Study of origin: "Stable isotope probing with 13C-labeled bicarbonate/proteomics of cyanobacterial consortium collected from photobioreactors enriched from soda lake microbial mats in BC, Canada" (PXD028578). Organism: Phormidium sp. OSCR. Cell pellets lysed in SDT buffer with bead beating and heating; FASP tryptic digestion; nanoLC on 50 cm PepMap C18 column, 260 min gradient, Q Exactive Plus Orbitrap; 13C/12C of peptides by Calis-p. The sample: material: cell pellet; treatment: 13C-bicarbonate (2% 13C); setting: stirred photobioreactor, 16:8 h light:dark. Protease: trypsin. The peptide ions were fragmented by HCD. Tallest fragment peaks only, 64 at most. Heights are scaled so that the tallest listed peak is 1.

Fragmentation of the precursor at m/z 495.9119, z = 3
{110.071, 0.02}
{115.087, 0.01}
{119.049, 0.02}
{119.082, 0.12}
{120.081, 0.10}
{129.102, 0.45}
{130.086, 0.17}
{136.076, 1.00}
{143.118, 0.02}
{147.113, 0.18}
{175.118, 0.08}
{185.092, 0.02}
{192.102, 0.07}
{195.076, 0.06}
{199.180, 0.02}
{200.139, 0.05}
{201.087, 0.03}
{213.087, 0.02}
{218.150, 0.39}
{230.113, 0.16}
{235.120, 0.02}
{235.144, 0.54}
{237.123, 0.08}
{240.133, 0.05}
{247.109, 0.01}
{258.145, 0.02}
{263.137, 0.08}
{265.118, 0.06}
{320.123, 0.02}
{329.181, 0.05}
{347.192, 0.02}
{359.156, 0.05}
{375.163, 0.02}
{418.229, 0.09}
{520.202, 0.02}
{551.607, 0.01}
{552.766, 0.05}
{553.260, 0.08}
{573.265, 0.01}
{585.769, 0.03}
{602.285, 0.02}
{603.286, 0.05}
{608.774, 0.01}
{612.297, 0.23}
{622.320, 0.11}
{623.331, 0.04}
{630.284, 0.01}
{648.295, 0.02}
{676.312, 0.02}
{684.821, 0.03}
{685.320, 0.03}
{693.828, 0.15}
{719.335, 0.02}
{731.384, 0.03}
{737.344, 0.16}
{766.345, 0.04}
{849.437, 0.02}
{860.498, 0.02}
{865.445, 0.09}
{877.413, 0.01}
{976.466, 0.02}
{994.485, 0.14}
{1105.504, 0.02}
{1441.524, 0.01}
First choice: VYTQEKDGFAEAK [99%]
Mods: none
Formula: C66H100N16O23
Error: -0.6 ppm
Explained intensity: 85%
Cleavages seen: 10 of 12
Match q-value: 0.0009
Explained peaks:
* 147.113 = y1
* 218.150 = y2
* 347.192 = y3
* 418.229 = y4
* 622.320 = y6
* 737.344 = y7
* 865.445 = y8
* 994.485 = y9
* 612.297 = y11(2+)
* 693.828 = y12(2+)
* 263.137 = b2
* 129.102 = y1-H2O
* 130.086 = y1-NH3
* 200.139 = y2-H2O
* 329.181 = y3-H2O
* 719.335 = y7-H2O
* 976.466 = y9-H2O
* 1105.504 = y10-NH3
* 552.766 = y10-H2O(2+)
* 553.260 = y10-NH3(2+)
* 684.821 = y12-H2O(2+)
* 685.320 = y12-NH3(2+)
* 235.144 = a2
* 201.087 = int. AE
* 230.113 = int. TQ
* 237.123 = int. YT-CO
* 240.133 = int. EK-H2O
* 247.109 = int. YT-H2O
* 258.145 = int. EK
* 265.118 = int. YT
* 320.123 = int. DGF
* 359.156 = int. TQE
* 120.081 = imm F
* 136.076 = imm Y